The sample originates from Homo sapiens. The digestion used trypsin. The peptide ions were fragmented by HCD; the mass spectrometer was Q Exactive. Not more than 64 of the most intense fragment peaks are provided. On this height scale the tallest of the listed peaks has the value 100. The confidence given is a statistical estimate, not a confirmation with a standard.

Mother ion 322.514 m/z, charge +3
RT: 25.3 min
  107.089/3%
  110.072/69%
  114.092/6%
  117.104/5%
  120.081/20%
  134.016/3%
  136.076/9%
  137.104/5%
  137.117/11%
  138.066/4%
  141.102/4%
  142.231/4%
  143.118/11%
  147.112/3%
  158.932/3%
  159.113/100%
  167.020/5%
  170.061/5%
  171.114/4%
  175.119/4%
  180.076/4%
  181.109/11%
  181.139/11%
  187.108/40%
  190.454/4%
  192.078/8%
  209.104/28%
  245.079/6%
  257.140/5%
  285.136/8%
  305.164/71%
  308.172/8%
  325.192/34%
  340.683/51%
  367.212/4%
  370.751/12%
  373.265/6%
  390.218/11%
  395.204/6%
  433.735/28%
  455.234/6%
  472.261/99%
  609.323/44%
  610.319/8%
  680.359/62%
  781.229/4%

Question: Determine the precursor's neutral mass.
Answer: 964.520 Da, found by subtracting 1.00728 from the m/z and multiplying the difference by 3.

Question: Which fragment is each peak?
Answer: y1 +R[Label:13C(6)] (181.139); y3 +GS (325.192); y4 +F (472.261); y5 +H (609.323); y5++ (305.164); y6 +A (680.359); y6++ (340.683); y7++ +V (390.218); y8++ +S (433.735); b2 +VS (187.108); y4-NH3 (455.234); a2 (159.113); int VA-CO (143.118); int VA (171.114); int AH-CO (181.109); int AH (209.104); int HF-CO (257.140); int HF (285.136); int VAH (308.172); int SVAH (395.204); immonium H (110.072); immonium F (120.081)

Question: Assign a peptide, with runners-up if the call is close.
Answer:
1. VSVAHFGSR[Label:13C(6)] (confidence 0.99)

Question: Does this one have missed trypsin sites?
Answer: No missed sites.

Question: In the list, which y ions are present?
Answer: y1, y3, y4, y5, y6, y7 and y8.

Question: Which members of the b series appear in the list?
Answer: b2.